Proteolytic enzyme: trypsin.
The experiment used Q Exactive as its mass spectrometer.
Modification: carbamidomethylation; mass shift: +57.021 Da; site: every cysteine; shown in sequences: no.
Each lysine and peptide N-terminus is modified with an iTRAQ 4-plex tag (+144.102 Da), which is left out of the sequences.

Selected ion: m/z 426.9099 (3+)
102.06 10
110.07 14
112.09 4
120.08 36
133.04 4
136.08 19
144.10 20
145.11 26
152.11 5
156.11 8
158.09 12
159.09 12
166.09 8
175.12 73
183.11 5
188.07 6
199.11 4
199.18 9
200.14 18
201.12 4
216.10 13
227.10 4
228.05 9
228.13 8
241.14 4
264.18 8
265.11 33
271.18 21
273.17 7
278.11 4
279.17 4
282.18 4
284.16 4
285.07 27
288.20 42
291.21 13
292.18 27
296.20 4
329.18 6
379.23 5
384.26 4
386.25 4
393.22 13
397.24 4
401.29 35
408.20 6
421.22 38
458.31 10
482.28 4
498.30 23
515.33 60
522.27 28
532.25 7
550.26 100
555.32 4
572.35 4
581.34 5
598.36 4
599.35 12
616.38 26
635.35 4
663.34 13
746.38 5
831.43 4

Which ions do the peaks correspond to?
- imm. E, 102.06
- imm. R-NH3, 112.09
- imm. F, 120.08
- intact tag, 145.11
- y1-NH3, 158.09
- y1, 175.12
- int. NL-CO, 200.14
- int. TN, 216.10
- int. NL, 228.13
- a1, 264.18
- y2-NH3, 271.18
- y2, 288.20
- b1, 292.18
- int. LTN, 329.18
- y3-NH3, 384.26
- a2, 393.22
- y3, 401.29
- b2, 421.22
- y4-NH3, 498.30
- y4, 515.33
- a3, 522.27
- b3-H2O, 532.25
- b3, 550.26
- y5-H2O, 598.36
- y5-NH3, 599.35
- y5, 616.38
- a4, 635.35
- b4, 663.34
- b5-H2O, 746.38

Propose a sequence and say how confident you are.
FEELTNLIR [99%]

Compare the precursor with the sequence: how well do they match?
Error -1.8 ppm vs. calculated m/z 426.9107.

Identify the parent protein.
Eukaryotic translation initiation factor 3 subunit C (Eif3c, Q8R1B4), residues 57 to 65.